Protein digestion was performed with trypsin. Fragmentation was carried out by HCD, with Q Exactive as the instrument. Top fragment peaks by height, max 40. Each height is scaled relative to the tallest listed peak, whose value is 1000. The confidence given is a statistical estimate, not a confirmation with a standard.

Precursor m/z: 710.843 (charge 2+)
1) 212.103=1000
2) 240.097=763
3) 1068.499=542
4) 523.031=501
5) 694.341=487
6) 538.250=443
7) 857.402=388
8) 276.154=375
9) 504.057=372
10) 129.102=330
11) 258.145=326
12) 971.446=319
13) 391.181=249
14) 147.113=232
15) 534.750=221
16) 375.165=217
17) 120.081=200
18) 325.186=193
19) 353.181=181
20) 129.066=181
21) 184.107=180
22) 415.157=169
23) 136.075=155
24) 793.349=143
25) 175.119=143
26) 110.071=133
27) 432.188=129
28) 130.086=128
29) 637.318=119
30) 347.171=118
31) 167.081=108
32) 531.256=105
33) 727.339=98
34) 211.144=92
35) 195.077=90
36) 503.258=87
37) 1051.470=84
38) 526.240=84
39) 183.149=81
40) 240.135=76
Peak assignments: 120.08 (immonium F); 129.10 (y1-H2O); 130.09 (y1-NH3); 136.08 (immonium Y); 147.11 (y1); 183.15 (int(LP-CO)); 211.14 (int(LP)); 212.10 (a2); 240.10 (b2); 258.15 (y2-H2O); 276.15 (y2); 325.19 (a3); 353.18 (b3); 375.17 (int(PNY)); 391.18 (y3); 432.19 (int(PNYG)); 526.24 (y9-NH3++); 531.26 (int(PNYGV)); 534.75 (y9++); 538.25 (y4); 637.32 (y5); 694.34 (y6); 727.34 (b6); 857.40 (y7); 971.45 (y8); 1051.47 (y9-NH3); 1068.50 (y9)
Proposed peptide: [-17.0265]-QQLPNYGVFDEK, probability 99%
Chemical formula: C65H93N15O21 | Calculated mass: 1419.6670 Da | Explained intensity: 77% | Backbone bonds with an ion: 10 of 11 | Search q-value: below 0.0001 | Measured neutral mass: 1419.671 Da | Residues the ladder does not order: Q1-Q2